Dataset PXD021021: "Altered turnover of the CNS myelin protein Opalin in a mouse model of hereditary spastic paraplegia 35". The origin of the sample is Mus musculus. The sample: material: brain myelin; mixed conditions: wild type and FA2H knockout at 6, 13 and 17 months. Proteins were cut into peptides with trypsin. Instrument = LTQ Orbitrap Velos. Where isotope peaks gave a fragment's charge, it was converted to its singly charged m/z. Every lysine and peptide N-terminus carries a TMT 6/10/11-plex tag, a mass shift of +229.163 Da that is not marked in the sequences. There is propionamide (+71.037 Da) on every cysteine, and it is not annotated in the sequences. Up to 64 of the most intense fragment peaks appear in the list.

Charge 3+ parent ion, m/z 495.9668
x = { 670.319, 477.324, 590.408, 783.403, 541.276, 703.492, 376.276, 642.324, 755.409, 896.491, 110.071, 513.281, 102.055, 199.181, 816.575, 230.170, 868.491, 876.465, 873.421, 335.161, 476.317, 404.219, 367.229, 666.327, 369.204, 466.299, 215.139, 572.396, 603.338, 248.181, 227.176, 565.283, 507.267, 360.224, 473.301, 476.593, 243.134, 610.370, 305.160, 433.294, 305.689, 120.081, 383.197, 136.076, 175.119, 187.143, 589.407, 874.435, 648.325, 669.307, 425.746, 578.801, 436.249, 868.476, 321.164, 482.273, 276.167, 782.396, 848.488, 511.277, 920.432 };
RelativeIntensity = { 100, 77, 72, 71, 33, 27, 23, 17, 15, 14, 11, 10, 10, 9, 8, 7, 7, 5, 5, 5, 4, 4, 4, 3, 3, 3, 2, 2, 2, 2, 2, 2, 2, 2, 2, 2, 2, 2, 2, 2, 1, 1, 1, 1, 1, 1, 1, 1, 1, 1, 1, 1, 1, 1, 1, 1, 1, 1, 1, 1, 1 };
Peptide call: CHELIITK
Est. probability: 99%
Modifications: only the fixed ones
Formula: C61[13C]8H118N14[15N]2O17S
Calculated monoisotopic mass: 1484.8791 Da
Share of listed intensity explained: 88%
Cleavages seen: 7 of 7
From protein: Protein kinase C epsilon type (Prkce, P16054)
Location: 212-219
Residues the ladder does not order: none
Matched peaks: [(376.276, "y1"), (477.324, "y2"), (590.408, "y3"), (703.492, "y4"), (816.575, "y5"), (404.219, "b1"), (541.276, "b2"), (670.319, "b3"), (783.403, "b4"), (896.491, "b5"), (572.396, "y3-H2O"), (383.197, "b4-H2O++"), (513.281, "a2"), (642.324, "a3"), (755.409, "a4"), (868.491, "a5"), (187.143, "internal IT-CO"), (199.181, "internal LI-CO"), (215.139, "internal IT"), (227.176, "internal LI"), (243.134, "internal EL"), (102.055, "Imm-E"), (110.071, "Imm-H"), (230.170, "intact tag")]